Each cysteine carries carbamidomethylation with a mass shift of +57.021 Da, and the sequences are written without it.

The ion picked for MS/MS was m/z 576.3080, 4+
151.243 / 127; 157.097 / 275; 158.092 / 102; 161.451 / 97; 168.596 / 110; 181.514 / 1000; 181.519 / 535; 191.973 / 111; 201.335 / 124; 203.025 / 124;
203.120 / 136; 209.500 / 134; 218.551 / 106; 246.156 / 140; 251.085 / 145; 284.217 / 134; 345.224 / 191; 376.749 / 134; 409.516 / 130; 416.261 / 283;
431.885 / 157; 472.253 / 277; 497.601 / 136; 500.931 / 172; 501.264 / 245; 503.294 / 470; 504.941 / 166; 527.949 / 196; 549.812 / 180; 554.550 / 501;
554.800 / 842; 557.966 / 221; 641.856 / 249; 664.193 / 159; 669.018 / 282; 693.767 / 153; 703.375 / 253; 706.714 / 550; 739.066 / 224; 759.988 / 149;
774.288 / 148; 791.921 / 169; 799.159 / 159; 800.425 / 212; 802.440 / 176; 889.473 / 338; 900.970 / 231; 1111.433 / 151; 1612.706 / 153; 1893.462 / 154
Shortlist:
#1 SPLNRPVGVQPHMSVAESAVAR (secure, 99%)
Mods: none
Chemical formula: C98H164N32O30S
Bond coverage: 11 of 21
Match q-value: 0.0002
Protein match: Uncharacterized protein (CHLRE_16g682699v5, A0A2K3CW03)
Position in protein: 637-658
Residues the ladder does not order: N4-H12, A16-E17, A21-R22
Annotated peaks:
151.243 / 127 unassigned; 157.097 / 275 a2; 158.092 / 102 y1-NH3; 161.451 / 97 unassigned; 168.596 / 110 unassigned; 181.514 / 1000 unassigned; 181.519 / 535 unassigned; 191.973 / 111 unassigned; 201.335 / 124 unassigned; 203.025 / 124 unassigned;
203.120 / 136 unassigned; 209.500 / 134 unassigned; 218.551 / 106 unassigned; 246.156 / 140 y2; 251.085 / 145 unassigned; 284.217 / 134 unassigned; 345.224 / 191 y3; 376.749 / 134 unassigned; 409.516 / 130 unassigned; 416.261 / 283 y4;
431.885 / 157 unassigned; 472.253 / 277 unassigned; 497.601 / 136 unassigned; 500.931 / 172 b14+++; 501.264 / 245 b14+++ 13C; 503.294 / 470 y5; 504.941 / 166 unassigned; 527.949 / 196 unassigned; 549.812 / 180 unassigned; 554.550 / 501 y21++++;
554.800 / 842 y21++++ 13C; 557.966 / 221 unassigned; 641.856 / 249 b12++; 664.193 / 159 unassigned; 669.018 / 282 y19+++; 693.767 / 153 unassigned; 703.375 / 253 y7; 706.714 / 550 y20+++; 739.066 / 224 y21+++; 759.988 / 149 unassigned;
774.288 / 148 unassigned; 791.921 / 169 unassigned; 799.159 / 159 unassigned; 800.425 / 212 b15++; 802.440 / 176 y8; 889.473 / 338 y9; 900.970 / 231 unassigned; 1111.433 / 151 unassigned; 1612.706 / 153 unassigned; 1893.462 / 154 unassigned

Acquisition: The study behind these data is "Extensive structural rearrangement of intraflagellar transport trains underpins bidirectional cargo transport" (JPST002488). The sample was sourced from Chlamydomonas reinhardtii. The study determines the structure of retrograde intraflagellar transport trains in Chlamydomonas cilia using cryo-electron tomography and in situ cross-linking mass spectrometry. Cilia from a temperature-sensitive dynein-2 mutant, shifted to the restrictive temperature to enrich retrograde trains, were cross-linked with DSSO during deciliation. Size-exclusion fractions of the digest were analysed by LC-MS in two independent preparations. The sample: strain: CC-4422 (dhc1b-3, mt+); genotype: dhc1b-3 temperature-sensitive dynein-2 heavy chain mutant; material: cilia; treatment: 34 °C for 10 hours, in situ DSSO cross-linking; medium: Tris-acetate-phosphate (TAP); extract: DSSO cross-linked peptides, size exclusion chromatography fraction; fraction: SEC C4. Protease used: trypsin. The mass spectrometer was Orbitrap Eclipse.